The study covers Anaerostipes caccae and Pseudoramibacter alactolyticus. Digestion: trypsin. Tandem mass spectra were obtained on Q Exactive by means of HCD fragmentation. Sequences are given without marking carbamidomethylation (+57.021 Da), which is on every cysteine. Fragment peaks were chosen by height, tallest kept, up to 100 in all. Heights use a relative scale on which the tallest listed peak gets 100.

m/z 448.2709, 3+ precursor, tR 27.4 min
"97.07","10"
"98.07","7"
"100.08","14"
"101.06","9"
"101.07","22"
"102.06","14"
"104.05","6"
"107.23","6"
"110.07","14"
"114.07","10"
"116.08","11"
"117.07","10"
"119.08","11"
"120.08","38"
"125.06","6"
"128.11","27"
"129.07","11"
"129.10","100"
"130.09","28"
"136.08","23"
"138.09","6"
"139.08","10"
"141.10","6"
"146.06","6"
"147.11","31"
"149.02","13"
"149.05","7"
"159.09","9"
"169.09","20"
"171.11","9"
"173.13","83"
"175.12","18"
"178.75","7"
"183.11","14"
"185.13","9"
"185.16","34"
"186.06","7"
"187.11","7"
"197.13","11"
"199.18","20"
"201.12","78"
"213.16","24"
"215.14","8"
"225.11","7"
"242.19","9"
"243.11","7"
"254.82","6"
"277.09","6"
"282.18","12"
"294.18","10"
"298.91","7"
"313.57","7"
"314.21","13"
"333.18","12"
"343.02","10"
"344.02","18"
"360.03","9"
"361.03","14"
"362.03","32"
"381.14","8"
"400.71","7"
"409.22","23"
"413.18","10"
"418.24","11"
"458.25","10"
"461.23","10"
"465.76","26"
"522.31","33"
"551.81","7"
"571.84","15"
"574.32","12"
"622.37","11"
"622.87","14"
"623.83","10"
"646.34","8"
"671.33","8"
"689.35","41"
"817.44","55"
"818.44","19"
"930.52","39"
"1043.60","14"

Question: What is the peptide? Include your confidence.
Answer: VTVLIKDIQGEK
Confidence in the match: almost certain, 99%

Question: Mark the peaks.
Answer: 147.11 (y1 +K), 333.18 (y3 +GE), 461.23 (y4 +Q), 574.32 (y5 +I), 689.35 (y6 +D), 817.44 (y7 +K), 409.22 (y7++), 930.52 (y8 +I), 465.76 (y8++), 1043.60 (y9 +L), 522.31 (y9++), 571.84 (y10++ +V), 622.37 (y11++ +T), 201.12 (b2 +VT), 129.10 (y1-H2O), 130.09 (y1-NH3), 671.33 (y6-H2O), 400.71 (y7-NH3++), 183.11 (b2-H2O), 282.18 (b3-H2O), 173.13 (a2), 314.21 (internal TVL), 101.07 (imm Q), 102.06 (imm E), 622.87 (y11++ M+1)

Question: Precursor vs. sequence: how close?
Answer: We calculate m/z 448.2695, so the error is +3.1 ppm.